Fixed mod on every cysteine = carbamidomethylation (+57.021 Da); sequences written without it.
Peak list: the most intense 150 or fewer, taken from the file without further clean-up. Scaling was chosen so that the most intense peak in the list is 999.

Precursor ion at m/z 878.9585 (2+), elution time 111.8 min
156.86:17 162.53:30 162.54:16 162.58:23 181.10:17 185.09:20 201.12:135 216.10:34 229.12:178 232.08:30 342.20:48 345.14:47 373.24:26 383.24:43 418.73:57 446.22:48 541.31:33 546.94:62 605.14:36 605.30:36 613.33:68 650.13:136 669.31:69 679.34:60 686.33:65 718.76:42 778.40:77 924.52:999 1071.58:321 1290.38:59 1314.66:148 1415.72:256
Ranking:
- DLLTNEFPTLTEHVK: 0.99
Molecular formula: C79H125N19O26 | Precursor mass error: -1.1 ppm | Bonds covered: 7 of 14 | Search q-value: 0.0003 | Source protein: Protein S100-B-like (LOC113069716, A0A6P6MQB3) | Location: 35-49 | Residues whose order the peaks leave open: D1-L2, N5-E6, P8-L10, T11-E12, H13-K15
Ion assignments: 201.12 a2, 216.10 internal TN, 229.12 b2, 342.20 b3, 345.14 internal TNE, 383.24 y3, 613.33 y5, 669.31 b6-NH3, 679.34 internal PTLTEH, 686.33 b6, 924.52 y8, 1071.58 y9, 1314.66 y11, 1415.72 y12

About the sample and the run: Species sampled: Carassius carassius. Sample details: material: brain; extract: phosphopeptides (TiO2 enrichment). Proteolytic enzyme: trypsin. Spectra were acquired on Q Exactive.